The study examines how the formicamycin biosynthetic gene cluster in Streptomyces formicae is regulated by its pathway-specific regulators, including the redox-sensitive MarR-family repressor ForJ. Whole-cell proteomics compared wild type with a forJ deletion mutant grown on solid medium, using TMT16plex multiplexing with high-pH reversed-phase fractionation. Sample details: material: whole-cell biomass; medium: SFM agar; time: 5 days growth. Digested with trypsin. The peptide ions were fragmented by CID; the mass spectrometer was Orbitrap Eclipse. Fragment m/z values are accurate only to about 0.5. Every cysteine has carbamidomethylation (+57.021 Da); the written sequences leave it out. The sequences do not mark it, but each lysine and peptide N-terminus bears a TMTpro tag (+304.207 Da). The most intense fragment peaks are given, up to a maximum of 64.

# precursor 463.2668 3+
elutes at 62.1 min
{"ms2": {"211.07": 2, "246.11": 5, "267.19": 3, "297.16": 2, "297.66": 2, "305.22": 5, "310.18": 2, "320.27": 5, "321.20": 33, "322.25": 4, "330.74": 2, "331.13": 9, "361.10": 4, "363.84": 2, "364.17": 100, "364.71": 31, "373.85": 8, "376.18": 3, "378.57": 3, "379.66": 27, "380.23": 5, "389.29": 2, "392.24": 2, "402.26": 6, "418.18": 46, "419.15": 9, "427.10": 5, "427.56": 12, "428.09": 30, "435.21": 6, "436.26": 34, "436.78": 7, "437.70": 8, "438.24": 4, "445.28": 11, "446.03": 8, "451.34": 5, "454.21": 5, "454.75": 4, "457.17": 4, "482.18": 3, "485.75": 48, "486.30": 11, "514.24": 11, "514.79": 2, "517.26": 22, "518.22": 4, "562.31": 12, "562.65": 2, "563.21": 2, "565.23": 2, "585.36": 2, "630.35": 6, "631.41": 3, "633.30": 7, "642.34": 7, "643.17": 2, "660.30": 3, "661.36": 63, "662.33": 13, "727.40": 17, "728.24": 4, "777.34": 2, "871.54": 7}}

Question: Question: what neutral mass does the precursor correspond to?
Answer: Neutral mass: 1386.779 Da; formula: (m/z − 1.00728) × 3.

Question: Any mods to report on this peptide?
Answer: Negative.

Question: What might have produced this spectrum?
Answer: AADVPIVGDAR (confidence 0.99)

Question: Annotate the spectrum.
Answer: 364.17 y7++; 661.36 b4; 485.75 b7++; 418.18 y4; 436.26 b6++; 379.66 b5++; 517.26 y5; 727.40 y7; 662.33 b4 13C; 562.31 b3; 514.24 b8++; 419.15 y4 13C; 871.54 b6; 630.35 y6; 246.11 y2; 728.24 y7 13C; 518.22 y5 13C; 361.10 y3; 376.18 b1; 631.41 y6 13C

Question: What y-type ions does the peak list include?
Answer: y2, y3, y4, y5, y6 and y7.

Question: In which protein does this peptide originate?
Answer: Acetolactate synthase (KY5_5671, A0A291QG58), residues 360 to 370 (not unique: other genes encoding it, 1).

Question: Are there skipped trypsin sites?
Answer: There are none.

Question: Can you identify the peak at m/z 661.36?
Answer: mz=661.36; ion=b4; description=the first 4 residues (AADV), charge 1+